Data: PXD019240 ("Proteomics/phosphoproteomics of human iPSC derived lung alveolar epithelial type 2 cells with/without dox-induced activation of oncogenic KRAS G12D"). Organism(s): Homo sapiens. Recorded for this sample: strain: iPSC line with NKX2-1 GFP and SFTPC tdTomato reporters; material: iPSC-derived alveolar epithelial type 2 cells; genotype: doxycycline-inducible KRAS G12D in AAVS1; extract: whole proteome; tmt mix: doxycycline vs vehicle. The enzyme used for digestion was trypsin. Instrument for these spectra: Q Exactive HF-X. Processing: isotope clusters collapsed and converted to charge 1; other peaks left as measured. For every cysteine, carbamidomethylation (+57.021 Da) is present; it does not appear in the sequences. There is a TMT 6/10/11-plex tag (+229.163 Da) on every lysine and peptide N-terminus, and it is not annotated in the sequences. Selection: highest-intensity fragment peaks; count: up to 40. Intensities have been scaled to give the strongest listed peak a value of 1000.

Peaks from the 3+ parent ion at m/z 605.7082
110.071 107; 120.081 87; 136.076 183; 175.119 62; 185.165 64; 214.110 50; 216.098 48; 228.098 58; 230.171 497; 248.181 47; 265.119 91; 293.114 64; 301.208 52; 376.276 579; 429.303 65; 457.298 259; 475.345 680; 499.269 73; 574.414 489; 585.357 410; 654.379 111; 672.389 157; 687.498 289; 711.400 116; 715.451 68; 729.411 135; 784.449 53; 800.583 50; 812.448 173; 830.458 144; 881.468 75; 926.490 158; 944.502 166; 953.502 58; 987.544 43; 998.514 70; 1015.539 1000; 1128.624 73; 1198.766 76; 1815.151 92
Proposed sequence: AGVQSGTNALLVVK (very high)
PTMs: only the fixed ones | Monoisotopic mass: 1814.1031 Da | Intensity explained: 81% | Cleavages seen: 12 of 13 | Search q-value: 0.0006 | Source protein: RNA polymerase II-associated factor 1 homolog (PAF1, Q8N7H5) | Precursor neutral mass: 1814.103 Da
Fragment matches: {"216.098": "int. QS", "230.171": "whole tag", "301.208": "b1", "376.276": "y1", "429.303": "a3", "457.298": "b3", "475.345": "y2", "574.414": "y3", "585.357": "b4", "654.379": "b5-18", "672.389": "b5", "687.498": "y4", "711.400": "b6-18", "729.411": "b6", "800.583": "y5", "812.448": "b7-18", "830.458": "b7", "926.490": "b8-18", "944.502": "b8", "987.544": "a9", "998.514": "b9-17", "1015.539": "b9", "1128.624": "b10"}